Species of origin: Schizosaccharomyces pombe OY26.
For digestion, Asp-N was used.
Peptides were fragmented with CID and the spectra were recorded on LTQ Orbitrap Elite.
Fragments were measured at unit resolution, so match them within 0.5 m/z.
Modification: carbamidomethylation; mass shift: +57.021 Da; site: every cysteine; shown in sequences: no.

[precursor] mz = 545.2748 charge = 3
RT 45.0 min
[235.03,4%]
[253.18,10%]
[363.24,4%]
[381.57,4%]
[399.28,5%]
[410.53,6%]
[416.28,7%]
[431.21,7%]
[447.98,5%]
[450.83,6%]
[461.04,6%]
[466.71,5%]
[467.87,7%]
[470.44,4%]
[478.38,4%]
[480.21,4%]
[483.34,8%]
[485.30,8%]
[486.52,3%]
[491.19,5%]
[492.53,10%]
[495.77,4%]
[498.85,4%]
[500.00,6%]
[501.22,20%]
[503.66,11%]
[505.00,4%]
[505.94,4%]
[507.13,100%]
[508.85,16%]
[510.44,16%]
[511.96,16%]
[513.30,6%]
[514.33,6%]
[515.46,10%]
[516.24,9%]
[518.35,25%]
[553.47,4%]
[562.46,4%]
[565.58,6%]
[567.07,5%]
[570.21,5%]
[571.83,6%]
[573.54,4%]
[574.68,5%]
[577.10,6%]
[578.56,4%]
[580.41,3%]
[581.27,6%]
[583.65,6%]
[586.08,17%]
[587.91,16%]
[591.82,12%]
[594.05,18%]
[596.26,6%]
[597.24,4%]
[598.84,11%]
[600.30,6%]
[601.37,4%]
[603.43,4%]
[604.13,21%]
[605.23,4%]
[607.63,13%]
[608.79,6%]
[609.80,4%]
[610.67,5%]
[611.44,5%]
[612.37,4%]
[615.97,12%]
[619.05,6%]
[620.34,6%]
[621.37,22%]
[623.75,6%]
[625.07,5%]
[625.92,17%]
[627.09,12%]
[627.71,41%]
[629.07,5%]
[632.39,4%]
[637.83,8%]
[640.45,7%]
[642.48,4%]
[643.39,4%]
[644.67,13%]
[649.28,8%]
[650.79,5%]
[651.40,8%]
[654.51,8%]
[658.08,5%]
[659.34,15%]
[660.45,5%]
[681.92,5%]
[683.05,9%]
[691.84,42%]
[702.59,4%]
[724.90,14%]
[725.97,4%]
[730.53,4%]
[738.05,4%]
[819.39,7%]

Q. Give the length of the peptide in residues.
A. The peptide is 13 residues long.

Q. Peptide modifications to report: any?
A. Negative.

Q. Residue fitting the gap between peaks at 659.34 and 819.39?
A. Gap 160.05: cysteine (C) with carbamidomethylation, residue mass 160.03.

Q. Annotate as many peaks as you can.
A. y3 = 416.28, y5 = 659.34, y6 = 819.39, y8^2 = 510.44, y10^2 = 627.71, y11^2 = 691.84, y12^3 = 507.13, b2 = 253.18, y5+i = 660.45

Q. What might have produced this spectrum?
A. DHKYASLCNELKR
Reliability: confident, 99%